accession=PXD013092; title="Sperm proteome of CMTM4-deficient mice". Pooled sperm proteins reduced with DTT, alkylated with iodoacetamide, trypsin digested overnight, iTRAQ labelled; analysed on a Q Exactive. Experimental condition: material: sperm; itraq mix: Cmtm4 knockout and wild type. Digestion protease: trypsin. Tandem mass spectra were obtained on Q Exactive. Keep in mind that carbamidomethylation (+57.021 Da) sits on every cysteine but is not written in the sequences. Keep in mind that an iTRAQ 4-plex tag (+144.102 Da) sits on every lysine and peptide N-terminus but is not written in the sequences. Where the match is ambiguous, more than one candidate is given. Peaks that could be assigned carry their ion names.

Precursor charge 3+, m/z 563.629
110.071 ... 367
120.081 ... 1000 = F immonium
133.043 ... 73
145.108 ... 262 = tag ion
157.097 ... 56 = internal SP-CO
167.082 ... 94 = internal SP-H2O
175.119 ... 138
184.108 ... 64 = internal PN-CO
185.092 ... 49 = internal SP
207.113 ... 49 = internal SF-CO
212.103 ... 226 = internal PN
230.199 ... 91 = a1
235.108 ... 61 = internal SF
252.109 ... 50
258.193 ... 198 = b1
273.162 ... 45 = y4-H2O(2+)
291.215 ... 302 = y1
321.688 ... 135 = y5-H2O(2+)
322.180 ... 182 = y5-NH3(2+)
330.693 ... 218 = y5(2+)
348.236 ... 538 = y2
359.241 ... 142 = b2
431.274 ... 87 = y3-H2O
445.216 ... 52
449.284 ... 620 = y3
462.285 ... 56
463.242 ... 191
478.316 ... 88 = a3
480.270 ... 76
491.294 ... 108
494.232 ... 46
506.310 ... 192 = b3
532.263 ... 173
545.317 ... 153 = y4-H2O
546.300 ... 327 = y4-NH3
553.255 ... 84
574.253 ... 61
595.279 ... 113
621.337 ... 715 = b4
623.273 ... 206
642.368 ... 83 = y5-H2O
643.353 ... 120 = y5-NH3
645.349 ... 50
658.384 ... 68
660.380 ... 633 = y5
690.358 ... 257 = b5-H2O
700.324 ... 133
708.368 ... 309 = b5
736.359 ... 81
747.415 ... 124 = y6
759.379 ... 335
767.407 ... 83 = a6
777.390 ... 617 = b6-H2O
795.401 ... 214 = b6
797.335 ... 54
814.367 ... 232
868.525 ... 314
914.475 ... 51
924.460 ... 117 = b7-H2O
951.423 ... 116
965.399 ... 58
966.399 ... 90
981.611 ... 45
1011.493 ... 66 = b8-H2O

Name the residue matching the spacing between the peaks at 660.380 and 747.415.
The peaks are 87.035 apart, matching serine (S) with residue mass 87.032.

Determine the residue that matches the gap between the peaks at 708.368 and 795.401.
With a residue mass of 87.032, serine (S) matches the gap of 87.033.

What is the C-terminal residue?
K = lysine.

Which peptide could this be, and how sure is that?
LTFDSSFSPNTGK (99%)

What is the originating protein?
Non-selective voltage-gated ion channel VDAC1 (Vdac1, Q60932), residues 110 to 122.

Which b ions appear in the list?
b1, b2, b3, b4, b5 and b6.